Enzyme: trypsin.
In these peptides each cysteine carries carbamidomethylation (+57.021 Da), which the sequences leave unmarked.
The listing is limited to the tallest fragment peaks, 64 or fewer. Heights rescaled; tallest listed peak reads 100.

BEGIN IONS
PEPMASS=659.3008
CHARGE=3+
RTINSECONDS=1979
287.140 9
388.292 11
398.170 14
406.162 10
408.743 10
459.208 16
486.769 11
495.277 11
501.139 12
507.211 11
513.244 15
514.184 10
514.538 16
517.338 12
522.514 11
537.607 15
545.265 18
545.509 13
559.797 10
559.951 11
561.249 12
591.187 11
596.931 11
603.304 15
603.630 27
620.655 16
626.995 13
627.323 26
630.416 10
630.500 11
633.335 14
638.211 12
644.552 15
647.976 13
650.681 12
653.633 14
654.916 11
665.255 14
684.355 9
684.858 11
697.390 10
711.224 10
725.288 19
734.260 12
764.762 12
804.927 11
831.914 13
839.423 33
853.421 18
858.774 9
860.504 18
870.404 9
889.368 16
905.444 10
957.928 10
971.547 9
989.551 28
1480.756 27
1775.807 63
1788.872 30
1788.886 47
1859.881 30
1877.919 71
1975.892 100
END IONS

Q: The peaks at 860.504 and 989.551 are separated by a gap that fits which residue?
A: That is a gap of 129.047, so it matches glutamate (E) (residue mass 129.043).

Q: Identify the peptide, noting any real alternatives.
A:
1) AES[+79.9663]QNTFEETELELKK (prob. 0.85)
2) AESQNT[+79.9663]FEETELELKK (prob. 0.10)
Positional isomers that this scan does not fully resolve.

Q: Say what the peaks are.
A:
- 388.292: y(3)
- 517.338: y(4)
- 630.416: y(5)
- 860.504: y(7)
- 989.551: y(8)
- 495.277: y(8)²⁺
- 559.797: y(9)²⁺
- 633.335: y(10)²⁺
- 1480.756: y(12)
- 1775.807: y(14)
- 711.224: b(6)
- 971.547: y(8)-H2O
- 486.769: y(8)-NH3²⁺
- 839.423: y(14)-H3PO4²⁺
- 398.170: b(4)-H3PO4
- 889.368: b(8)-H3PO4
- 653.633: prec-NH3³⁺
- 1975.892: prec
- 406.162: FEE internal
- 507.211: TFEE internal

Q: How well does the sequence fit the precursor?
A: Compared with the calculated m/z (659.3014), the error amounts to -0.9 ppm.

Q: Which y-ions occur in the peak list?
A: y3, y4, y5, y7, y8, y9, y10, y12 and y14.

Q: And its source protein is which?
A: WD repeat-containing protein 44 (WDR44, Q5JSH3), residues 124 to 139.